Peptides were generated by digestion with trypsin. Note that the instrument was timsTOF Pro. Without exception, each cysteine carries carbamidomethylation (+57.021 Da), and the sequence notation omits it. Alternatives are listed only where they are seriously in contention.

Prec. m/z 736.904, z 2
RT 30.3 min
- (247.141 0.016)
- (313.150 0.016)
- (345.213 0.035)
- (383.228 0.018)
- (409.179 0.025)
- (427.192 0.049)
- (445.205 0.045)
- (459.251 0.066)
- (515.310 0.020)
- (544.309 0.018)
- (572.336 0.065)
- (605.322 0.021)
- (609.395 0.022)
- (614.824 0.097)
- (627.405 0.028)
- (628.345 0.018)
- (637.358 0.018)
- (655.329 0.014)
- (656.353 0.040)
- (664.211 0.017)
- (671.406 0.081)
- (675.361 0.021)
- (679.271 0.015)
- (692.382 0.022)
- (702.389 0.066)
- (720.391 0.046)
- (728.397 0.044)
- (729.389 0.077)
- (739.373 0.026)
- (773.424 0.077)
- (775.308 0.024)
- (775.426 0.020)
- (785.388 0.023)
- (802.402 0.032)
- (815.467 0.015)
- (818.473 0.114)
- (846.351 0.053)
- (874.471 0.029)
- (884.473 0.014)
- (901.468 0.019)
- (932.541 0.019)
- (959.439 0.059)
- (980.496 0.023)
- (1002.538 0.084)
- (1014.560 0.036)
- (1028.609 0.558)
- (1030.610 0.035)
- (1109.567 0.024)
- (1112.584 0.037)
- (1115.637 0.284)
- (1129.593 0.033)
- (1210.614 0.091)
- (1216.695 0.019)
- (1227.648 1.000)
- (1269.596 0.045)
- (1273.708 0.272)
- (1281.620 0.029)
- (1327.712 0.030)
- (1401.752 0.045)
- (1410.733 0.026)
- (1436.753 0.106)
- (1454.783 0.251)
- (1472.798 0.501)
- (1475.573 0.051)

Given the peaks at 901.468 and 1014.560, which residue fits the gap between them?
The spacing comes out at 113.092. That corresponds to leucine or isoleucine (L/I), residue mass 113.084.

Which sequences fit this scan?
#1 AQGTSPIFVINPTK, 99%

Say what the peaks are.
  313.15 internal-NPT
  345.21 y3
  427.19 b5-18
  445.21 b5
  459.25 y4
  572.34 y5
  628.35 y12-18^2+
  637.36 y12^2+
  655.33 b7
  671.41 y6
  692.38 y13-18^2+
  728.40 prec-17^2+
  785.39 b8-17
  802.40 b8
  818.47 y7
  901.47 b9
  1014.56 b10
  1028.61 y9
  1115.64 y10
  1216.70 y11
  1273.71 y12
  1401.75 y13
  1472.80 prec